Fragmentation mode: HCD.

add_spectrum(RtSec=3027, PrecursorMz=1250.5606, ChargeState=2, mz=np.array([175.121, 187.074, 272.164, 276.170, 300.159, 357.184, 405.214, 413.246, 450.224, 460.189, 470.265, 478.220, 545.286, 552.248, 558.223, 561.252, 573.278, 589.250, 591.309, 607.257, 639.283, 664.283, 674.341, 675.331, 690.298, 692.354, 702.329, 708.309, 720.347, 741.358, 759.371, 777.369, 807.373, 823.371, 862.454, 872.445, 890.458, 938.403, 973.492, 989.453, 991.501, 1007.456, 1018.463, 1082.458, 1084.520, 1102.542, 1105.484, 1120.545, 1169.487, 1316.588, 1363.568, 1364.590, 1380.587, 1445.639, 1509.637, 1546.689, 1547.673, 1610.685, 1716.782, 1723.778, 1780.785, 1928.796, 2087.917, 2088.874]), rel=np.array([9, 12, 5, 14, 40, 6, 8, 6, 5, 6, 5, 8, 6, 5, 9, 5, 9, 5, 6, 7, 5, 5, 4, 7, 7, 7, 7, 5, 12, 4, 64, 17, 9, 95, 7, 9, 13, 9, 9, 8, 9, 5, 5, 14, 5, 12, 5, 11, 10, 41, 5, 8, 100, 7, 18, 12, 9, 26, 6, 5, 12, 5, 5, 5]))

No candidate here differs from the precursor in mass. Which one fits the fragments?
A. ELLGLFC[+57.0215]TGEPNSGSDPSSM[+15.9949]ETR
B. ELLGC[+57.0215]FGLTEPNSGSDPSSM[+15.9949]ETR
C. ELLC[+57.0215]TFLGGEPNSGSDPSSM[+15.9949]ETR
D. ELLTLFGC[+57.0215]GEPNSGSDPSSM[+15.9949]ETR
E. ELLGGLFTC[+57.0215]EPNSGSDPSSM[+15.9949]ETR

Answer: B

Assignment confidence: confident
Identified fragments: y1 +R at 175.121, y2 +T at 276.170, y3 +E at 405.214, y4 +M[+15.9949] at 552.248, y5 +S at 639.283, y7 +PS at 823.371, y8 +D at 938.403, y10 +GS at 1082.458, y11 +S at 1169.487, y13 +PN at 1380.587, y14 +E at 1509.637, y15 +T at 1610.685, y16 +L at 1723.778, y17 +G at 1780.785, y19 +C[+57.0215]F at 2087.917, b4 at 413.246, b5 +C[+57.0215] at 573.278, b6 +F at 720.347, b7 +G at 777.369, b8 +L at 890.458, b9 +T at 991.501, b10 +E at 1120.545, y6-H2O at 708.309, y10-CH4SO at 1018.463, y11-CH4SO at 1105.484, y13-CH4SO at 1316.588, y13-NH3 at 1363.568, y14-CH4SO at 1445.639, y15-CH4SO at 1546.689, y17-CH4SO at 1716.782, b6-H2O at 702.329, b7-H2O at 759.371, b8-H2O at 872.445, b9-H2O at 973.492, b10-H2O at 1102.542, a5 at 545.286, a6 at 692.354, a8 at 862.454, GLT internal at 272.164, LGC[+57.0215]F internal at 478.220, PNSGSD internal at 558.223